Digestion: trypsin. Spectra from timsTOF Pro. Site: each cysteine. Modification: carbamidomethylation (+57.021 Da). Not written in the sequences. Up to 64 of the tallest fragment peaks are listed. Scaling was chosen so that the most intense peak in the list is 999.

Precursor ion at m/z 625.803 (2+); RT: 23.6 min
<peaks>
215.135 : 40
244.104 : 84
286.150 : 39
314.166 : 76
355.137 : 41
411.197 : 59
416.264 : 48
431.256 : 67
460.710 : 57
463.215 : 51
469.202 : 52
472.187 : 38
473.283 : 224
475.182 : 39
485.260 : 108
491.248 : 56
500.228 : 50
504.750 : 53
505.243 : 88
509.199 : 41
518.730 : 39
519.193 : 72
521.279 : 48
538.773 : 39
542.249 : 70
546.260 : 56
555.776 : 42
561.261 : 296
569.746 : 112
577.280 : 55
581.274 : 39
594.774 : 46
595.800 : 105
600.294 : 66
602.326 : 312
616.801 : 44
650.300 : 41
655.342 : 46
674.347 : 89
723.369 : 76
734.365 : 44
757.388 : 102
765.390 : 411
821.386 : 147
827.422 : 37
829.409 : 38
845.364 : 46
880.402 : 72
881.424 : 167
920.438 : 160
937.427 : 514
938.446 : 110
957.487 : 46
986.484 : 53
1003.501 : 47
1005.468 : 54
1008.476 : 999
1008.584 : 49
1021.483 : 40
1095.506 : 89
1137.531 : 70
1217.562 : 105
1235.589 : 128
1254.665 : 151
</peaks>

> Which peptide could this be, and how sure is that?
LEAGDYEGLQR
Probability: 99%

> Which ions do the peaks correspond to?
y3 416.264, y4 473.283, y5 602.326, y6 765.390, y7 880.402, y8 937.427, y9 1008.476, y9(2+) 504.750, y10 1137.531, b3 314.166, y2-NH3 286.150, y8-NH3(2+) 460.710, a2 215.135, precursor-H2O(2+) 616.801

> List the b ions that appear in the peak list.
b3.

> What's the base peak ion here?
m/z: 1008.476 | Ion: y9 | Description: the last 9 residues (AGDYEGLQR), charge 1+

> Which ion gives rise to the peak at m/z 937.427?
m/z 937.427 = y8; the last 8 residues (GDYEGLQR), charge 1+.

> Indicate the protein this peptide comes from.
Small ribosomal subunit protein uS14 (rpsN, A5FN08), residues 28 to 38.